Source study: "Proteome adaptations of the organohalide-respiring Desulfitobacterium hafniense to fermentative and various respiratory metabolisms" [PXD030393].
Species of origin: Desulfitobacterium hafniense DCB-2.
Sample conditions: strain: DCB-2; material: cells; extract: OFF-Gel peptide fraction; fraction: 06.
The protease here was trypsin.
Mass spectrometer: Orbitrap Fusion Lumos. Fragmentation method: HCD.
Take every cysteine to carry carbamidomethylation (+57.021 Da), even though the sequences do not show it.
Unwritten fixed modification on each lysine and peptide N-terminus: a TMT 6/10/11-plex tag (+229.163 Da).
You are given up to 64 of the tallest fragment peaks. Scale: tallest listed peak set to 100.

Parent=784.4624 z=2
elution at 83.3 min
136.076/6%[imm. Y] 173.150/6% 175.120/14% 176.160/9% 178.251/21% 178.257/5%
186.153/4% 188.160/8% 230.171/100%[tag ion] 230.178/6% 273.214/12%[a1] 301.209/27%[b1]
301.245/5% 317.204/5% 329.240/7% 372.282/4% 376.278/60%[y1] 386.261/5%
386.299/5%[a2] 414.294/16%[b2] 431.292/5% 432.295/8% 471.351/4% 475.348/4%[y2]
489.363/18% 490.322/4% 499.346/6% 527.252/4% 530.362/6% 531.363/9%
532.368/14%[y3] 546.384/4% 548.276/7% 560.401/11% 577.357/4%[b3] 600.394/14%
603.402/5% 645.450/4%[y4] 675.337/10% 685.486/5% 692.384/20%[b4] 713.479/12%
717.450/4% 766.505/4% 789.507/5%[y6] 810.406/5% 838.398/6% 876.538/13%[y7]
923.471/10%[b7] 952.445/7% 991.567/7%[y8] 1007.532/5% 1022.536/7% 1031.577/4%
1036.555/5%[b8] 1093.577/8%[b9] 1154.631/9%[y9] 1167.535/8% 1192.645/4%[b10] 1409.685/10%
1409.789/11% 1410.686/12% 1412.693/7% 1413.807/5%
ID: AIYDSGSLGVK - almost certain
PTMs: only the fixed ones; Bond coverage: 9 of 10; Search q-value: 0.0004; From protein: histidine kinase (Dhaf_2939, B8FYN9); Residues: 409-419; Organism: Desulfitobacterium hafniense; Measured neutral mass: 1566.910 Da; Stretches of unproven order: G6-S7